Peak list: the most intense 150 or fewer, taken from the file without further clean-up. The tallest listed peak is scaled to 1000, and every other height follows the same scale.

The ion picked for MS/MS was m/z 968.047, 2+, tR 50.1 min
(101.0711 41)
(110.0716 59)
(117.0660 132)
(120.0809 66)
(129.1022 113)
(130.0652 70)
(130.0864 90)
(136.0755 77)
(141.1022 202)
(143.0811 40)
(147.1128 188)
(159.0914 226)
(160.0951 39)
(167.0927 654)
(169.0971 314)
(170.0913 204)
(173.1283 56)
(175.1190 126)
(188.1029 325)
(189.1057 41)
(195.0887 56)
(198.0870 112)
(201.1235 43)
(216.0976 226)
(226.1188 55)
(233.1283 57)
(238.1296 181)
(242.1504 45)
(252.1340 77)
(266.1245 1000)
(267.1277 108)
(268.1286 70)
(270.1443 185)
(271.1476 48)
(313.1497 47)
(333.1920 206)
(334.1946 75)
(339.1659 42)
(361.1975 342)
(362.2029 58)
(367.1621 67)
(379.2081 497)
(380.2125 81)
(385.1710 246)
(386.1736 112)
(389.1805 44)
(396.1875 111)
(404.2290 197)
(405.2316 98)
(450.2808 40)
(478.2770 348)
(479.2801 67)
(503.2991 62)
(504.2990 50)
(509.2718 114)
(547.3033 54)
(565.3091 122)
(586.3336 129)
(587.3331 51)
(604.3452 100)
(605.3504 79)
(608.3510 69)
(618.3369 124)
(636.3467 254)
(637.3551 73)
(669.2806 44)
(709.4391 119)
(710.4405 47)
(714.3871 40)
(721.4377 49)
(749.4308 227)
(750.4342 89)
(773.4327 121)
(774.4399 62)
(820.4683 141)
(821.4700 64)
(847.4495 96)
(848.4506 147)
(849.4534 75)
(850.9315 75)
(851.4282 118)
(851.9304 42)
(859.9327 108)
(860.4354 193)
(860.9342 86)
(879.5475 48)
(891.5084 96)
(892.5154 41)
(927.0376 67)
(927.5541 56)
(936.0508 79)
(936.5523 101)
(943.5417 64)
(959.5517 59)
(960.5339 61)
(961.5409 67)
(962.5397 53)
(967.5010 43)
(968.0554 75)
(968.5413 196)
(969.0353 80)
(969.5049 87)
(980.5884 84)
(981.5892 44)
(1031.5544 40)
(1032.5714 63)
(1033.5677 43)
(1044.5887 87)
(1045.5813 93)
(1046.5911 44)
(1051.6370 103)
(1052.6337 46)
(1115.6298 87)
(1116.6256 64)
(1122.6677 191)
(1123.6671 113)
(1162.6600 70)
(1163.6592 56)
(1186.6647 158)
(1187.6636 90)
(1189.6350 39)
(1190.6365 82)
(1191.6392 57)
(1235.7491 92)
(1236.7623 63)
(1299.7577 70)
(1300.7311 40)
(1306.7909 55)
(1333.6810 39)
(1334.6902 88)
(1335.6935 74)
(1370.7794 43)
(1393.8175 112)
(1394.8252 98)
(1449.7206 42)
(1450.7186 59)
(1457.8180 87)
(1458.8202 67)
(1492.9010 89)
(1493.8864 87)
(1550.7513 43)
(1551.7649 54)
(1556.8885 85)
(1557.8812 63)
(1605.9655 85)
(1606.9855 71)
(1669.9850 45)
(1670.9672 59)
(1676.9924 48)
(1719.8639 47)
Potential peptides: {"(cam)-HAIVSAIAATAVPALVM(ox)AR": "low, 45%", "H(cam)AIVSAIAATAVPALVM(ox)AR": "low, 45%"}
Positional isomers that this scan does not fully resolve.
Observed mass: 1934.079 Da
Peaks accounted for under the best match: 110.0716 immonium H, 141.1022 int. PA-CO, 143.0811 int. AA, 167.0927 a1, 169.0971 int. PA, 175.1190 y1, 195.0887 b1, 238.1296 a2, 266.1245 b2, 267.1277 b2 isotope, 361.1975 b3-H2O, 362.2029 b3-H2O isotope, 379.2081 b3, 380.2125 b3 isotope, 450.2808 a4, 478.2770 b4, 479.2801 b4 isotope, 547.3033 b5-H2O, 565.3091 b5, 608.3510 a6, 618.3369 b6-H2O, 636.3467 b6, 637.3551 b6 isotope, 709.4391 y7-CH4SO, 710.4405 y7-CH4SO isotope, 721.4377 a7, 749.4308 b7, 750.4342 b7 isotope, 773.4327 y7, 774.4399 y7 isotope, 820.4683 b8, 821.4700 b8 isotope, 879.5475 y9-CH4SO, 891.5084 b9, 892.5154 b9 isotope, 936.0508 precursor-CH4SO++, 936.5523 precursor-CH4SO++ isotope, 943.5417 y9, 980.5884 y10-CH4SO, 981.5892 y10-CH4SO isotope, 1044.5887 y10, 1045.5813 b11-H2O, 1046.5911 b11-H2O isotope, 1115.6298 y11, 1116.6256 y11 isotope, 1122.6677 y12-CH4SO, 1123.6671 y12-CH4SO isotope, 1162.6600 b12, 1163.6592 b12 isotope, 1186.6647 y12, 1187.6636 y12 isotope, 1235.7491 y13-CH4SO, 1236.7623 y13-CH4SO isotope, 1299.7577 y13, 1306.7909 y14-CH4SO, 1370.7794 y14, 1393.8175 y15-CH4SO, 1394.8252 y15-CH4SO isotope, 1457.8180 y15, 1458.8202 y15 isotope, 1556.8885 y16, 1557.8812 y16 isotope, 1605.9655 y17-CH4SO, 1669.9850 y17

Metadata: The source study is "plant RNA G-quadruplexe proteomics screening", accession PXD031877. Organism: Arabidopsis thaliana. Recorded for this sample: material: 7-day-old seedling lysate. The peptides come from proteins digested with trypsin. The mass spectrometer was Q Exactive HF-X.